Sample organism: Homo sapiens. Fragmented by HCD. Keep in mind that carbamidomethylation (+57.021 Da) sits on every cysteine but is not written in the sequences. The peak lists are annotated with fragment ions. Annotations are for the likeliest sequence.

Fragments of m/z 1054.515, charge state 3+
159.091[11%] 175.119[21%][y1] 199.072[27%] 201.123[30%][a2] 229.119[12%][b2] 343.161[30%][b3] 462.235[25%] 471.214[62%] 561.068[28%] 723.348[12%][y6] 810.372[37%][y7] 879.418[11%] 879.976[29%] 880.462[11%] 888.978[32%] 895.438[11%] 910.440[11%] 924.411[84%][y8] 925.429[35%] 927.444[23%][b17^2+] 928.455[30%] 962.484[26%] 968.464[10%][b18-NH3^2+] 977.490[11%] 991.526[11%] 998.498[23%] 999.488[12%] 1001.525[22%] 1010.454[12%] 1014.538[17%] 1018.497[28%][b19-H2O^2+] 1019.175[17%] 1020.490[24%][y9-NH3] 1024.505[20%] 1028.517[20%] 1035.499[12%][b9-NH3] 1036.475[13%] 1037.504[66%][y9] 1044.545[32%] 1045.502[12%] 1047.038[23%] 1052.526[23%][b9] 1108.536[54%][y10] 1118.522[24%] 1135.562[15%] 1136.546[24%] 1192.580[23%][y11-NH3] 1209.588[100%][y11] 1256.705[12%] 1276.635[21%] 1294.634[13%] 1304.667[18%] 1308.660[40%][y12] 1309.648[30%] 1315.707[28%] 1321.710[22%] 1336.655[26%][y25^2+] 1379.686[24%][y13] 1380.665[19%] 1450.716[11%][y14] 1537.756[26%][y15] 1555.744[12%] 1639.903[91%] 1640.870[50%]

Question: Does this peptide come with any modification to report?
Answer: Yes, this peptide has oxidation on M11.

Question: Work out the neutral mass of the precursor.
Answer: Applying (m/z − 1.00728) × 3 yields 3160.523 Da.

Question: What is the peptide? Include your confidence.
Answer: LDNFPTNLHPM(ox)SQLSAAVTALNSESNFAR [0.99]